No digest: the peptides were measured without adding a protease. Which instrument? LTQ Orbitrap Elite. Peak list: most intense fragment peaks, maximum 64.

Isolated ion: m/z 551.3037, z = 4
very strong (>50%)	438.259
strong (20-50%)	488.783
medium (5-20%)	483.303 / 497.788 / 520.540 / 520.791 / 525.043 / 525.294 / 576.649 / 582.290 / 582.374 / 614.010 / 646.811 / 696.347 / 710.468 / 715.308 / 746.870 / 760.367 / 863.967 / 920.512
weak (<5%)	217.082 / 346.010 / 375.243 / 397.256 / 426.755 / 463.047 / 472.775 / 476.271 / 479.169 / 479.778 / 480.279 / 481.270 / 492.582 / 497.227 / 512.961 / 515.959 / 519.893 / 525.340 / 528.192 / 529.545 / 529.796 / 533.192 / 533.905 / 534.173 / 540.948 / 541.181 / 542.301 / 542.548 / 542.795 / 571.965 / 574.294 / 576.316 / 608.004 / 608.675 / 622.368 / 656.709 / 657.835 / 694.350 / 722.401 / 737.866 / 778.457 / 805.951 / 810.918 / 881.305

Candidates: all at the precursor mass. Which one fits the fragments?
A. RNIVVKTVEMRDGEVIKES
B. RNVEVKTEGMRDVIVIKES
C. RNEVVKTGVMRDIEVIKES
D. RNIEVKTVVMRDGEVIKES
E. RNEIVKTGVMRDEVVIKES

A, which is RNIVVKTVEMRDGEVIKES. Matched b and y ions: 16 for A, 6 for B, 6 for C, 8 for D and 6 for E.

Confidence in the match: very high
Fragment ions: 746.870 [y_13++], 582.374 [b_5+], 710.468 [b_6+], 582.290 [y_10++], 646.811 [y_11++], 483.303 [b_4+], 696.347 [y_12++], 920.512 [b_16++], 614.010 [b_16+++], 863.967 [b_15++], 656.709 [b_17+++], 737.866 [y_13-H2O++], 217.082 [y_2-H2O+], 576.316 [b_15+++], 810.918 [y_14++], 481.270 [b_12+++], 540.948 [y_14+++], 397.256 [b_7-H2O++], 476.271 [y_4+]